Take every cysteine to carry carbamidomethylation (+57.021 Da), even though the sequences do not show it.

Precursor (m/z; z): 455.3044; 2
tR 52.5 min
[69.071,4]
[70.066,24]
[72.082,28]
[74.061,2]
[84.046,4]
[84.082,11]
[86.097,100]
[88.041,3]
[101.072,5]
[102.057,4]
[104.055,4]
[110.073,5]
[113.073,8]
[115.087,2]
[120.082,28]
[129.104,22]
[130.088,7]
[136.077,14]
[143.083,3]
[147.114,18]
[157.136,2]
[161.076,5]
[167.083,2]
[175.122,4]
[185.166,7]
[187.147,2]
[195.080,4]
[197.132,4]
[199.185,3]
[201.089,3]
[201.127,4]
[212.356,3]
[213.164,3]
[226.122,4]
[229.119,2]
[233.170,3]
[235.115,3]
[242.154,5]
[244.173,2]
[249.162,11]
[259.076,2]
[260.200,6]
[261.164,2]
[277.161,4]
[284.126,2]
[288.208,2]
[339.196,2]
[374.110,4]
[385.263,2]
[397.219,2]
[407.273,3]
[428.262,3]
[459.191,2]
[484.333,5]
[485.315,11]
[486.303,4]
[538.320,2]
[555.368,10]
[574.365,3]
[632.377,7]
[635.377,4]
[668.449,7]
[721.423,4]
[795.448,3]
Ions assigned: [(175.122, "y1+"), (385.263, "y3+"), (484.333, "y4+"), (555.368, "y5+"), (668.449, "y6+"), (143.083, "b2+"), (242.154, "b3+"), (115.087, "a2+"), (70.066, "P immonium"), (72.082, "V immonium"), (86.097, "L/I immonium")]
Sequences that fit:
- AAVLAVLPR (70%)

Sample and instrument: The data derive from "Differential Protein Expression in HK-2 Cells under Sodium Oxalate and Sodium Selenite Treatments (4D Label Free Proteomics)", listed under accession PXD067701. The sample was taken from Homo sapiens. The peptides result from digestion with trypsin. Instrument = Q Exactive; fragmentation = HCD.